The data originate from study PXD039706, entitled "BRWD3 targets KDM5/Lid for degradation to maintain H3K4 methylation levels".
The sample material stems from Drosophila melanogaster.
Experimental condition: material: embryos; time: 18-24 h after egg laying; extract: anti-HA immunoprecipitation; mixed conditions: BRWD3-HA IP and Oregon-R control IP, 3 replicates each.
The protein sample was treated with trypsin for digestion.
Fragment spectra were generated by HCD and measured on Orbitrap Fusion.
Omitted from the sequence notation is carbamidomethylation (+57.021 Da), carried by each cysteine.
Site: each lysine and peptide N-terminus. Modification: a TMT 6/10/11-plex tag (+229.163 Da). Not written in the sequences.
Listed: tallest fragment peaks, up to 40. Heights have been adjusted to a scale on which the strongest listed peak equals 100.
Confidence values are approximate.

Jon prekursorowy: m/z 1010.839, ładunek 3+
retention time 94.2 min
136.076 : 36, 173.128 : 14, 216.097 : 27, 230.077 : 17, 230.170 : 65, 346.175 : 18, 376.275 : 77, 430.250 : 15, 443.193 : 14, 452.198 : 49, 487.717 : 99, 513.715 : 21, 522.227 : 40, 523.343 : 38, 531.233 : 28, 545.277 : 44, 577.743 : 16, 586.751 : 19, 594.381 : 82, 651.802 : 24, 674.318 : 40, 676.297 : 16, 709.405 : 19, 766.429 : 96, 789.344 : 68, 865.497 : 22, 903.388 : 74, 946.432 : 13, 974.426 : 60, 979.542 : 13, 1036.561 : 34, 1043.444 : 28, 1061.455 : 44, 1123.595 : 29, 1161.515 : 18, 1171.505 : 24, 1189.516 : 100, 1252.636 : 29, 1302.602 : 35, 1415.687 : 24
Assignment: AEDEDNASQILYSIESGNVGDAFK [99%]
Mods: only the fixed ones
Calculated mass: 3029.4871 Da
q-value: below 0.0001
Source protein: DE-cadherin (shg, Q24298)
Protein's organism: Drosophila melanogaster
Precursor neutral mass: 3029.495 Da
Order not shown by the fragments: A1-E2, Y12-I14
Fragment matches: 376.28: y1+, 523.34: y2+, 594.38: y3+, 709.41: y4+, 766.43: y5+, 865.50: y6+, 979.54: y7+, 1036.56: y8+, 1123.60: y9+, 1252.64: y10+, 430.25: b2+, 545.28: b3+, 674.32: b4+, 789.34: b5+, 903.39: b6+, 974.43: b7+, 1061.46: b8+, 1189.52: b9+, 1302.60: b10+, 1415.69: b11+, 1043.44: b8-H2O+, 1171.51: b9-H2O+, 946.43: a7+, 1161.52: a9+, 216.10: int SQ, 230.08: int DN, 136.08: Imm-Y, 230.17: cleaved tag